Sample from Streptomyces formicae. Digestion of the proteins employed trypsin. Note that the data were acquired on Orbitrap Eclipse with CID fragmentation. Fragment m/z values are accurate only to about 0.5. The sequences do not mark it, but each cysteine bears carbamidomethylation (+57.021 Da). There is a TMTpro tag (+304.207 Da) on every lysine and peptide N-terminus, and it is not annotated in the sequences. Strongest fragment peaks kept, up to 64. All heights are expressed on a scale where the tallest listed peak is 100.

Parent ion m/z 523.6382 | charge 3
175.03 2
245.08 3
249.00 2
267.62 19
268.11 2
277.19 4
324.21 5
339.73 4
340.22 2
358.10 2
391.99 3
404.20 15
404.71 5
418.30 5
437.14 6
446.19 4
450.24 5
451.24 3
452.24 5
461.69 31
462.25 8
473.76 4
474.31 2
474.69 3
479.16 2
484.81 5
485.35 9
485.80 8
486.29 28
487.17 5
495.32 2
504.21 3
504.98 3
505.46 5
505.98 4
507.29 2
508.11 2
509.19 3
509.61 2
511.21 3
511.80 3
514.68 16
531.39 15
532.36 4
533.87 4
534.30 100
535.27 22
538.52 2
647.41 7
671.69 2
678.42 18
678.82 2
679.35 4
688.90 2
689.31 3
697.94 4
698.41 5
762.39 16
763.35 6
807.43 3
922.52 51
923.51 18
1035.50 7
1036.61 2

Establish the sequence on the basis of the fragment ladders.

The precursor appears at m/z 523.6382 with charge 3+; its neutral mass is 1567.893 Da.

y ladder, read from the C-terminal end, beginning with water plus a proton (19.018):
y1 175.03: +156.01 = R
y ion 534.30: +359.27 = an unread stretch
y ion 647.41: +113.11 = L/I
y ion 762.39: +114.98 = D
Subtracting the last y ion from MH+: 806.51 = an unread stretch

b-ion ladder, read starting at the N-terminus, from a single proton (1.007):
b1 418.30: +417.29 = L/I with the terminal +304.21
b2 531.39: +113.09 = L/I
b3 678.42: +147.03 = F
b4 807.43: +129.01 = E
b5 922.52: +115.09 = D

These steps get as far as LLFEDL<359.27>R, leaving the gaps open. Read L as L or I.

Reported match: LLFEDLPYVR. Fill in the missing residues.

359.27 = PYV (calculated 359.185)
Calculated mass 1567.893 Da; observed 1567.893 Da.

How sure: confident
Fragment annotation: y1+ 175.03, y4+ 534.30, y4++ 267.62, y5+ 647.41, y5++ 324.21, y6+ 762.39, y7++ 446.19, b1+ 418.30, b2+ 531.39, b3+ 678.42, b4+ 807.43, b4++ 404.20, b5+ 922.52, b5++ 461.69, b9++ 697.94, b9-H2O++ 688.90, b2+ 13C 532.36, y4+ 13C 535.27, y6+ 13C 763.35, b5+ 13C 923.51